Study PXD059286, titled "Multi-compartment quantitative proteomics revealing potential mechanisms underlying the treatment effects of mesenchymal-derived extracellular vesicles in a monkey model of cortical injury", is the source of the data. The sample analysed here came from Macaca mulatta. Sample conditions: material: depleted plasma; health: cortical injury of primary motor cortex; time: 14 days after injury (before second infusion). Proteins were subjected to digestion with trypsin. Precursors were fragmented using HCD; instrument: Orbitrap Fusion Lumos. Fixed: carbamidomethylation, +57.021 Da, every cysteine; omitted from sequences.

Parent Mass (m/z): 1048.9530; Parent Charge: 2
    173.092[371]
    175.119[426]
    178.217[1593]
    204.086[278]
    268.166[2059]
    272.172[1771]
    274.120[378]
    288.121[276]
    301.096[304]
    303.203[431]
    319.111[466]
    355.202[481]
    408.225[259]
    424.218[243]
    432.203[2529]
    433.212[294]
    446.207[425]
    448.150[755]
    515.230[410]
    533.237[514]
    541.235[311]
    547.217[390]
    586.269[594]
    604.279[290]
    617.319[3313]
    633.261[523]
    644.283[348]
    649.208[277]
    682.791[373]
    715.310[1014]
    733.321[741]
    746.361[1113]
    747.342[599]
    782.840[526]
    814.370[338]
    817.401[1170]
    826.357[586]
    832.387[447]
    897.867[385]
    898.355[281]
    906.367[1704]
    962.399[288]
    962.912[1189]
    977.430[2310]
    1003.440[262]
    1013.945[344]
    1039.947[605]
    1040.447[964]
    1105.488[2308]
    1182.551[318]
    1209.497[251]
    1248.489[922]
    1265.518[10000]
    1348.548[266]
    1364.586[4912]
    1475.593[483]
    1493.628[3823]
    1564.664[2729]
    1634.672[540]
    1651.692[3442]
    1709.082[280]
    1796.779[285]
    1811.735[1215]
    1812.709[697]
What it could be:
1. ATLCSAEVCQCAEGKCPR (99%)
Mods: only the fixed ones; Chemical formula: C81H137N27O30S4; Theoretical neutral mass: 2095.8908 Da; Matched intensity: 85%; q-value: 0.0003; Precursor neutral mass: 2095.891 Da; Termini: one end was not made by the enzyme; Order not fixed by the main ion series: A1-T2, G14-K15
Fragment assignments:
    173.092[371] (b2)
    175.119[426] (y1)
    178.217[1593] (n/a)
    204.086[278] (n/a)
    268.166[2059] (b3-H2O)
    272.172[1771] (y2)
    274.120[378] (int LC)
    288.121[276] (int SAE)
    301.096[304] (n/a)
    303.203[431] (n/a)
    319.111[466] (n/a)
    355.202[481] (n/a)
    408.225[259] (n/a)
    424.218[243] (n/a)
    432.203[2529] (y3)
    433.212[294] (n/a)
    446.207[425] (b4)
    448.150[755] (int CSAE)
    515.230[410] (b5-H2O)
    533.237[514] (b5)
    541.235[311] (n/a)
    547.217[390] (n/a)
    586.269[594] (b6-H2O)
    604.279[290] (b6)
    617.319[3313] (y5)
    633.261[523] (y10^2)
    644.283[348] (n/a)
    649.208[277] (n/a)
    682.791[373] (y11^2)
    715.310[1014] (b7-H2O)
    733.321[741] (b7)
    746.361[1113] (y6)
    747.342[599] (n/a)
    782.840[526] (y13^2)
    814.370[338] (b8-H2O)
    817.401[1170] (y7)
    826.357[586] (y14^2)
    832.387[447] (b8)
    897.867[385] (n/a)
    898.355[281] (n/a)
    906.367[1704] (y15^2)
    962.399[288] (n/a)
    962.912[1189] (y16^2)
    977.430[2310] (y8)
    1003.440[262] (n/a)
    1013.945[344] (n/a)
    1039.947[605] (precursor-H2O^2)
    1040.447[964] (precursor-NH3^2)
    1105.488[2308] (y9)
    1182.551[318] (n/a)
    1209.497[251] (n/a)
    1248.489[922] (y10-NH3)
    1265.518[10000] (y10)
    1348.548[266] (n/a)
    1364.586[4912] (y11)
    1475.593[483] (n/a)
    1493.628[3823] (y12)
    1564.664[2729] (y13)
    1634.672[540] (y14-NH3)
    1651.692[3442] (y14)
    1709.082[280] (n/a)
    1796.779[285] (n/a)
    1811.735[1215] (y15)
    1812.709[697] (n/a)